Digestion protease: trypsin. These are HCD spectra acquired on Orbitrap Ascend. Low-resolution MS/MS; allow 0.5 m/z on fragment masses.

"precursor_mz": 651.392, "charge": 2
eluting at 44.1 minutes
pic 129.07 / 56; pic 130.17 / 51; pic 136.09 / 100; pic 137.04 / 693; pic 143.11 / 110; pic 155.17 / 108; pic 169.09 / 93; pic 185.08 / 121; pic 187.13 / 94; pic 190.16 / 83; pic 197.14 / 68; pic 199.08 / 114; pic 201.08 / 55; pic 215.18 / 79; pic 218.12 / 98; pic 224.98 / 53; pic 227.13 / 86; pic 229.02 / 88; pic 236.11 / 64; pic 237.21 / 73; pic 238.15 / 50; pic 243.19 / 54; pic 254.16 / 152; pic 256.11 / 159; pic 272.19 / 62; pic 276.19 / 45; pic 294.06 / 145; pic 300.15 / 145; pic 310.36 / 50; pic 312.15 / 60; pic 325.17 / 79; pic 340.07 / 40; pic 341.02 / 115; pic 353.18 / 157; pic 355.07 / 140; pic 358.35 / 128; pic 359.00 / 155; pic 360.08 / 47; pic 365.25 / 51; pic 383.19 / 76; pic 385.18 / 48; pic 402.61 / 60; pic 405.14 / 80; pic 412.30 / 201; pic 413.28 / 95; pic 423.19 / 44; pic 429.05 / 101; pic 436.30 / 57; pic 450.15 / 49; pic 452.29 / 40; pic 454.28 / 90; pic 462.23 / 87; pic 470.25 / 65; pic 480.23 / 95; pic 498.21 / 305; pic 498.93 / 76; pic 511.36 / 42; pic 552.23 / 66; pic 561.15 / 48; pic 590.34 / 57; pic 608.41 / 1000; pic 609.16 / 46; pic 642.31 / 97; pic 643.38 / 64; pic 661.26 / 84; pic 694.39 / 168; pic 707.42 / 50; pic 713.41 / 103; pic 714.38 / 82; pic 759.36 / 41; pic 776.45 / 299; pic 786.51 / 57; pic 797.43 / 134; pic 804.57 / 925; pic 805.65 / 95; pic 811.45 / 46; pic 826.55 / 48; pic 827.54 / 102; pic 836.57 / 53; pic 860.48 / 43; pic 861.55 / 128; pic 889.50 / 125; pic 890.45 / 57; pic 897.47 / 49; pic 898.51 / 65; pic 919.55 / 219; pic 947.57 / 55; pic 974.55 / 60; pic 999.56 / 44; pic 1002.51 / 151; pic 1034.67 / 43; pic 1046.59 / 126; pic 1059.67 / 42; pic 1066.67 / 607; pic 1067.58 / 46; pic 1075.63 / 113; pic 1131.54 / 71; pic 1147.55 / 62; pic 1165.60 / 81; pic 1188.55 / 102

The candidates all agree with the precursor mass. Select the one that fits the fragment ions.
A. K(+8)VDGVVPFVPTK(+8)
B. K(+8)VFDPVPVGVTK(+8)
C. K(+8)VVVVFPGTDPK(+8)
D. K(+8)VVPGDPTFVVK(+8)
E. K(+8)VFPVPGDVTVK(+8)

Selected: B, K(+8)VFDPVPVGVTK(+8). Count of matched b and y ions: 9 for A, 20 for B, 8 for C, 7 for D and 12 for E.

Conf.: very high, 99%
Fragment assignments:
155.17	y1
256.11	y2
412.30	y4
511.36	y5
608.41	y6
707.42	y7
804.57	y8
919.55	y9
1066.67	y10
1165.60	y11
236.11	b2
383.19	b3
498.21	b4
694.39	b6
947.57	b9
1046.59	b10
137.04	y1-H2O
590.34	y6-H2O
786.51	y8-H2O
218.12	b2-H2O
365.25	b3-H2O
480.23	b4-H2O
470.25	a4
642.31	p-H2O^2
805.65	y8 M+1
1067.58	y10 M+1